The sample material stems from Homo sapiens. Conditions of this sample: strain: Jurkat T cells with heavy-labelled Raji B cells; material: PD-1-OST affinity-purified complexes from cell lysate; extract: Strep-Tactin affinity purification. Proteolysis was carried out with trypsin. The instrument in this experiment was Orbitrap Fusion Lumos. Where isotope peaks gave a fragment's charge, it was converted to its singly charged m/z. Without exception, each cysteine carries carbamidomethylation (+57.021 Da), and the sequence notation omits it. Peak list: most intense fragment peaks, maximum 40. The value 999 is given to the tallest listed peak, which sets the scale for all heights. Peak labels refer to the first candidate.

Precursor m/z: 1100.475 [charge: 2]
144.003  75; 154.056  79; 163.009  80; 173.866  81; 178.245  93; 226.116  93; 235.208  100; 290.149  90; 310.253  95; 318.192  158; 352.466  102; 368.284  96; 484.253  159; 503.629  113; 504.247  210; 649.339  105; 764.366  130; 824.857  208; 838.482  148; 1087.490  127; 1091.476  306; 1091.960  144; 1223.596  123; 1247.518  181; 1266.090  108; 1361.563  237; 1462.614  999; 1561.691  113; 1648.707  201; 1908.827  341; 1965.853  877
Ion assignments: 318.192 y2 +YK[+8.0142]; 649.339 y5 +TTE; 764.366 y6 +D; 1087.490 y9 +GEH; 1247.518 y10 +C; 1361.563 y11 +N; 1462.614 y12 +T; 1561.691 y13 +V; 1648.707 y14 +S; 824.857 y14^2; 1908.827 y16 +PY; 1965.853 y17 +G; 1091.476 prec-H2O^2; 1091.960 prec-NH3^2
Best candidate: AYGPYSVTNCGEHDTTEYK[+8.0142]
Probability correct: 99%
PTMs: a heavy SILAC label on K19; Monoisotopic mass: 2198.9306 Da; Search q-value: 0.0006; Measured neutral mass: 2198.935 Da; Residues the ladder does not order: A1-Y2, P4-Y5, G11-H13, T15-E17, Y18-K19